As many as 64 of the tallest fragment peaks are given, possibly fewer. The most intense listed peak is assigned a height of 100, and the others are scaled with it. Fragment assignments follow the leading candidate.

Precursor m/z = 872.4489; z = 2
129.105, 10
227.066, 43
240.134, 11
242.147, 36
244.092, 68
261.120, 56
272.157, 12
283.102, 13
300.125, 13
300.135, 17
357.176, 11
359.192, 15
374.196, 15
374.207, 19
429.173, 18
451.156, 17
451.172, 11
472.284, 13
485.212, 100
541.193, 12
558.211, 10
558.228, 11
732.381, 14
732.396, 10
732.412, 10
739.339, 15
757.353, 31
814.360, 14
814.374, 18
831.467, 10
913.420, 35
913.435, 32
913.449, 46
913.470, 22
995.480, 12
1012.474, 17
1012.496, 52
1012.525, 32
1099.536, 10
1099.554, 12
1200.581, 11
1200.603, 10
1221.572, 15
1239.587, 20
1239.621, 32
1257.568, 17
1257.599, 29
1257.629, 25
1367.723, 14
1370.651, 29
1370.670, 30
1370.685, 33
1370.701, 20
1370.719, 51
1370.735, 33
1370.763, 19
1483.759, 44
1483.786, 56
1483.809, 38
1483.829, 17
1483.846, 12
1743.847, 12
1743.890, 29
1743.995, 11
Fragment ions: y2+ at 261.120 | y3+ at 374.207 | y7+ at 732.396 | y8+ at 831.467 | b3+ at 300.135 | b4+ at 429.173 | b5+ at 558.211 | b7+ at 757.353 | b8+ at 814.374 | b9+ at 913.435 | b10+ at 1012.496 | b11+ at 1099.536 | b12+ at 1200.581 | b13+ at 1257.599 | b14+ at 1370.685 | b15+ at 1483.786 | y2-NH3+ at 244.092 | y3-NH3+ at 357.176 | b3-NH3+ at 283.102 | b5-NH3+ at 541.193 | b7-H2O+ at 739.339 | b10-NH3+ at 995.480 | b13-H2O+ at 1239.587 | precursor+ at 1743.890 | STGL internal at 359.192
Assignment: NGQEEKAGVVSTGLIQN
How sure: 0.99
Mods: none
Chemical formula: C72H122N22O28
Mass error: +1.9 ppm
Share of listed intensity explained: 40%
Backbone bonds with an ion: 12 of 16
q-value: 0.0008
Residues whose order the peaks leave open: N1-Q3, K6-A7, Q16-N17

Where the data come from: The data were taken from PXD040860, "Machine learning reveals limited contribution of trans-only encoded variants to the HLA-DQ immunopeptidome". The biological source of the sample is Homo sapiens. Recorded for this sample: run type: fraction series; strain: IHW09090; material: HLA-homozygous B lymphoblastoid cells; medium: RPMI with 15% fetal bovine serum and sodium pyruvate; extract: HLA-DQ-bound peptides (SPVL3 antibody affinity eluate); fraction: RP-HPLC fraction 18. Digestion: none; peptides measured without protease treatment. Which instrument? TripleTOF 5600.